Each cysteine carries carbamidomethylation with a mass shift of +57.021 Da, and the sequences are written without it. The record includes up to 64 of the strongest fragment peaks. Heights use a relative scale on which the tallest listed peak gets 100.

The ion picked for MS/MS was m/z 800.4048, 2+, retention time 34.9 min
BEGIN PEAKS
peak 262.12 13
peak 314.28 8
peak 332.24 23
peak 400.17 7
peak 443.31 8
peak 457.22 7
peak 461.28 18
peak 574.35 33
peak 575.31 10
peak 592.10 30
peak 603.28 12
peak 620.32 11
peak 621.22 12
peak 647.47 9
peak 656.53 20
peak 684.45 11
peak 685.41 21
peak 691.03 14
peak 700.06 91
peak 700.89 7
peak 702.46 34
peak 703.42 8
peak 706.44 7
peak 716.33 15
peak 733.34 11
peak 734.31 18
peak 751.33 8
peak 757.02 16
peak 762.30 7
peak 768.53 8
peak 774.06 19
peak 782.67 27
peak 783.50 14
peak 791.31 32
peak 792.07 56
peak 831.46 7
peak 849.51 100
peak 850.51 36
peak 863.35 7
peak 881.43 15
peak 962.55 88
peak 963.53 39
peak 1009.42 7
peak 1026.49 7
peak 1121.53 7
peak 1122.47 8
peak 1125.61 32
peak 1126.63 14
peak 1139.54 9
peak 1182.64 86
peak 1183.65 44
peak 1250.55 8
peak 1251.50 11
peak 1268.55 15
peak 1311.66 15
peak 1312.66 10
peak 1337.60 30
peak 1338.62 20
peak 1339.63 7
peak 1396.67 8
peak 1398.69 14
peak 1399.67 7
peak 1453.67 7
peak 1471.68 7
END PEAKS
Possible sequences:
1) SNSEGYLFQLEKGK | 0.99
PTMs: none; Formula: C71H110N18O24; Calculated monoisotopic mass: 1598.7940 Da; Mass error: +0.6 ppm; Backbone bonds with an ion: 13 of 13; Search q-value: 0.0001; Measured neutral mass: 1598.795 Da
Fragment matches:
ion	m/z
y3-H2O	314.28
y3	332.24
b4-H2O	400.17
y4-H2O	443.31
b5-H2O	457.22
y4	461.28
y5	574.35
y5 M+1	575.31
y10++	592.10
b6-H2O	620.32
b6-NH3	621.22
y11-H2O++	647.47
y11++	656.53
y6-H2O	684.45
y6-NH3	685.41
y12-H2O++	691.03
y12++	700.06
y6	702.46
y6 M+1	703.42
b7-H2O	733.34
b7-NH3	734.31
b7	751.33
y13++	757.02
prec-H2O++	791.31
y7-H2O	831.46
y7	849.51
y7 M+1	850.51
b8-NH3	881.43
y8	962.55
y8 M+1	963.53
b9-NH3	1009.42
b9	1026.49
b10-H2O	1121.53
b10-NH3	1122.47
y9	1125.61
y9 M+1	1126.63
b10	1139.54
y10	1182.64
y10 M+1	1183.65
b11-H2O	1250.55
b11-NH3	1251.50
b11	1268.55
y11	1311.66
y11 M+1	1312.66
b12	1396.67
y12	1398.69
y12 M+1	1399.67
b13	1453.67

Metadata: Experimental condition: run type: standard; material: synthetic tryptic peptide pool. Measured on Orbitrap Fusion ETD (CID). Fragment m/z values are accurate only to about 0.5. Source: synthetic peptides.